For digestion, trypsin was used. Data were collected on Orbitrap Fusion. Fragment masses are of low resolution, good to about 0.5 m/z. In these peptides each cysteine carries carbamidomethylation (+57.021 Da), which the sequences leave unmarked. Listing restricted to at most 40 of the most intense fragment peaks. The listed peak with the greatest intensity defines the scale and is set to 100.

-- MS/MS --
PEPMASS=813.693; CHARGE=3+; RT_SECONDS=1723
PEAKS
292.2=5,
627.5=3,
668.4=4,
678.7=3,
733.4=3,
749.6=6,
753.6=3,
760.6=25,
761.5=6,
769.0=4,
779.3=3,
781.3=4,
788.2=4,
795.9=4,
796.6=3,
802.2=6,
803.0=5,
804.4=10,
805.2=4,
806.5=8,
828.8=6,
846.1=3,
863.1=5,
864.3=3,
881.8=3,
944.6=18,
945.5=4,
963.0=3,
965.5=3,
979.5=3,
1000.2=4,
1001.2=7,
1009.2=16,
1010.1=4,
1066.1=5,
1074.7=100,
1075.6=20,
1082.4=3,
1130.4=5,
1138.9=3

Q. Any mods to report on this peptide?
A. No, none to report.

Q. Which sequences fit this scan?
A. YQMEYLFENNKTEAASEDEK
Confidence: 0.99

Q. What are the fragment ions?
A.
1074.7	y18^2
944.6	y16^2
1009.2	y17^2
806.5	y14^2
749.6	y7
863.1	y15^2
292.2	b2
881.8	b14^2
846.1	b13^2
979.5	y9
678.7	y6